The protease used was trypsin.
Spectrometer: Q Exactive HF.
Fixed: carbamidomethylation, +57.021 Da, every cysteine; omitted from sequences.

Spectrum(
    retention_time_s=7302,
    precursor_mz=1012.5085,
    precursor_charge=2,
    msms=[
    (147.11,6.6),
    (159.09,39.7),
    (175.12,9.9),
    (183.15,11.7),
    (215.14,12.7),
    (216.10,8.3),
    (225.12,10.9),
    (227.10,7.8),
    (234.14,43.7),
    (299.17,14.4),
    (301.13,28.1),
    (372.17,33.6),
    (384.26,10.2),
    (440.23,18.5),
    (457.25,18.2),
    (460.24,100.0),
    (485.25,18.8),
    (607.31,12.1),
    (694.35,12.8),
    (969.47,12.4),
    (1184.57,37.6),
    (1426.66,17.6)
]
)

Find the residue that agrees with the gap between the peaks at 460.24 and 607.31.
It works out to 147.07, which fits phenylalanine (F) (residue mass 147.07).

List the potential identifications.
WGGALLELSQFQSFPESK
Estimated confidence: 99%

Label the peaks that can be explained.
147.11	y1
159.09	imm. W
216.10	internal-SQ
227.10	internal-PE
234.14	y2
299.17	internal-GGAL
301.13	b3
372.17	b4
457.25	a5
460.24	y4
485.25	b5
607.31	y5
694.35	y6
969.47	y8
1184.57	y10